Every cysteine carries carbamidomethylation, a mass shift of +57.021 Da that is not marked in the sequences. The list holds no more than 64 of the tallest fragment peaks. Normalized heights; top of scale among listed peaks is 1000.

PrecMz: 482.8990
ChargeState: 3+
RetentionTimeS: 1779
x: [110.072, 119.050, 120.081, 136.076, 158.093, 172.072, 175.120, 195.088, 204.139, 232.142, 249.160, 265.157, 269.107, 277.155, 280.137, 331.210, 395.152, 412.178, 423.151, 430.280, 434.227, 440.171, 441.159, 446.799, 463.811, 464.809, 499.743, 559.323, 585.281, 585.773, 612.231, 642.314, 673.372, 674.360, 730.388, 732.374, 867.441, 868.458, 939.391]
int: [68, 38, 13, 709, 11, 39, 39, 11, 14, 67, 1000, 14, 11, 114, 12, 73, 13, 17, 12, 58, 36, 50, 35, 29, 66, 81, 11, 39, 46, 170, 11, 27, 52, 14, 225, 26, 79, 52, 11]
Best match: YIGN[Deamidated]MHGNEVVGR [almost certain, 99%]
Calculated monoisotopic mass: 1445.6721 Da | Mass error: +2.1 ppm | Explained intensity: 86% | Cleavages seen: 11 of 12 | Protein match: Carboxypeptidase D (CPD, O75976) | Protein positions: 559-571 | Species: Homo sapiens | Measured neutral mass: 1445.675 Da | Residues the ladder does not order: G3-N4
What each peak is: imm(H) = 110.072, imm(Y) = 136.076, y1-NH3 = 158.093, internal GN = 172.072, y1 = 175.120, internal HG = 195.088, y2 = 232.142, a2 = 249.160, internal MH = 269.107, b2 = 277.155, y3 = 331.210, y4 = 430.280, y8²⁺ = 434.227, internal MHGN = 440.171, internal GN[Deamidated]MH = 441.159, y9²⁺ = 499.743, y5 = 559.323, y11²⁺ = 585.773, y12²⁺ = 642.314, y6 = 673.372, y7 = 730.388, y8 = 867.441

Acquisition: The biological material was derived from Homo sapiens. The enzyme used for digestion was trypsin. The fragments were produced by HCD.